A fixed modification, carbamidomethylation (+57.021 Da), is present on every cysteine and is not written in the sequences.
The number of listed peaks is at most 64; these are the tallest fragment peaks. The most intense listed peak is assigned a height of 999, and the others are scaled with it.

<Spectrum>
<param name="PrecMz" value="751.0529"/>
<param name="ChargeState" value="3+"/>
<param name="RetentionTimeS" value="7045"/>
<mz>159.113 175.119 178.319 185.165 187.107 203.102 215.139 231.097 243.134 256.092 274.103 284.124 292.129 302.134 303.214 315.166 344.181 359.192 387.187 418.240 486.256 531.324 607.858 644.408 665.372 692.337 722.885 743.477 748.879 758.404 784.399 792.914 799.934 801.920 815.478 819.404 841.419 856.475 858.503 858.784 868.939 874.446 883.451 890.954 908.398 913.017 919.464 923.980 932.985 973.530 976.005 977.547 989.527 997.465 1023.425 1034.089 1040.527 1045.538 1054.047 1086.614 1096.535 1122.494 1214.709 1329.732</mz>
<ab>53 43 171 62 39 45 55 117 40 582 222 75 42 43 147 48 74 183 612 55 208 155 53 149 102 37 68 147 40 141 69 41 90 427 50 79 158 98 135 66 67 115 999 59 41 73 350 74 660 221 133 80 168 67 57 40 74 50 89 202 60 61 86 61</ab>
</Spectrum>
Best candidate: [Carbamyl]-TEIVYSADDKLDDVILDRK (0.90)
Theoretical neutral mass: 2250.1380 Da | Intensity explained: 70% | Bonds covered: 17 of 18 | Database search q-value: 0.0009 | Order taken from the database: R18-K19
Matched peaks:
  883.451 y15^2+
  932.985 y16^2+
  387.187 b3
  256.092 b2-18
  801.920 y14^2+
  274.103 b2
  973.530 y8
  486.256 b4
  1086.614 y9
  359.192 a3
  989.527 y17^2+
  531.324 y4
  644.408 y5
  743.477 y6
  303.214 y2
  758.404 y13^2+
  858.503 y7
  874.446 y15-18^2+
  665.372 y11^2+
  1054.047 y18^2+
  1214.709 y10
  923.980 y16-18^2+
  722.885 y12^2+
  1329.732 y11
  215.139 int. EI-28
  418.240 y3
  607.858 y10^2+
  1045.538 y18-17^2+
  792.914 y14-18^2+
  243.134 int. EI

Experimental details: Sample conditions: organism: Homo sapiens; method: Orbitrap Fusion Lumos, trypsin digest, EThcD. Digestion protease: trypsin. Fragmentation mode: HCD.